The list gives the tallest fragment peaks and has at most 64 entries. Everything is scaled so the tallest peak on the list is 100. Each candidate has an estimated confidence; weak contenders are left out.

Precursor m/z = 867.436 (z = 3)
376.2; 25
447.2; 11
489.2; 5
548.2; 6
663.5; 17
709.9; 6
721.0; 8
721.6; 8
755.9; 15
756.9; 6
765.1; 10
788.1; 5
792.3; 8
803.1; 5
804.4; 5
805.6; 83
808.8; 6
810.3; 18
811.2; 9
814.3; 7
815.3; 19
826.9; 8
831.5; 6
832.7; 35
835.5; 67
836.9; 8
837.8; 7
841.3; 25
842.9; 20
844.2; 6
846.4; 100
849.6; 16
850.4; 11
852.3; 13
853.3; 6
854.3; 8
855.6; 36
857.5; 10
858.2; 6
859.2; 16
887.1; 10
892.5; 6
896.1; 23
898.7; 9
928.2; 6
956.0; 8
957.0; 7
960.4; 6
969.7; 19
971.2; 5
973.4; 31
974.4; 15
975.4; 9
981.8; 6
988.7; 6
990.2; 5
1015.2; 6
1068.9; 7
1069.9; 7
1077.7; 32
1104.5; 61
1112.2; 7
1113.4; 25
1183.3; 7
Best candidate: [TMT6plex]-IVDN[Deamidated]GYGYASNGSVYFDTAK[TMT6plex] [70%]; or [TMT6plex]-IVDNGYGYASN[Deamidated]GSVYFDTAK[TMT6plex] [20%]
Too few site-determining ions to place the modification firmly.
Protein match: Cysteine--tRNA ligase, cytoplasmic (Cars1, Q9ER72) | Location: 338-357
Fragment annotation, assuming the first: 805.6 b14-H2O++; 1077.7 b18++; 973.4 y6+; 376.2 y1+; 1113.4 b19++; 896.1 b15++; 969.7 b16++; 810.3 y5+; 663.5 y4+; 755.9 b13-H2O++; 974.4 y6+ iso1; 447.2 y2+; 765.1 b13++; 887.1 b15-H2O++; 811.2 y5+ iso1; 792.3 y5-H2O+; 956.0 y16-H2O++; 814.3 b14++; 1183.3 b9+; 548.2 y3+; 892.5 b6+

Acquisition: Species sampled: Mus musculus. Proteins were subjected to digestion with trypsin. The data were collected using CID fragmentation. Fragment m/z values are accurate only to about 0.5.